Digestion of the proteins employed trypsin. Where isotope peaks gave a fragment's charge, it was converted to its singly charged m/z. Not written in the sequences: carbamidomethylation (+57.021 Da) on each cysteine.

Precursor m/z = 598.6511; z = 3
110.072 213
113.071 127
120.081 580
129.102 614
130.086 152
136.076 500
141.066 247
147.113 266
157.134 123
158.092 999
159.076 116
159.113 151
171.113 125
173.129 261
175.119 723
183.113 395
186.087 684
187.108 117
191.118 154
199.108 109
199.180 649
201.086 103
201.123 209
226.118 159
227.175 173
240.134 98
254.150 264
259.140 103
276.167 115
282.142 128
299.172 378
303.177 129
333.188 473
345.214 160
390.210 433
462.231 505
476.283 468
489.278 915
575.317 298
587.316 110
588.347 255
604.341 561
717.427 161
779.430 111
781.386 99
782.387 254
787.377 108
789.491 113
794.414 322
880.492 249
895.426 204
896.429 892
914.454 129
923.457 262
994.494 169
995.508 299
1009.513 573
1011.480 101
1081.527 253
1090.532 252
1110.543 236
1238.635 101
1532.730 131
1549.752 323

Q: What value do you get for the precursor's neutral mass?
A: (m/z − 1.00728) × 3 = 1792.931 Da.

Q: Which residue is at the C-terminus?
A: R, that is, arginine.

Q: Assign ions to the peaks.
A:
* 175.12 = y1 +R
* 276.17 = y2 +T
* 476.28 = y4 +SL
* 604.34 = y5 +Q
* 717.43 = y6 +L
* 880.49 = y7 +Y
* 995.51 = y8 +D
* 1110.54 = y9 +D
* 1238.64 = y10 +K
* 227.18 = b2 +LL
* 914.45 = b8
* 158.09 = y1-NH3
* 259.14 = y2-NH3
* 587.32 = y5-NH3
* 1549.75 = y13-H2O
* 199.18 = a2
* 136.08 = imm Y

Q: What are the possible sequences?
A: LLQSNKDDYLQSLTR (secure, 99%)

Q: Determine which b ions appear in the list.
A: b2 and b8.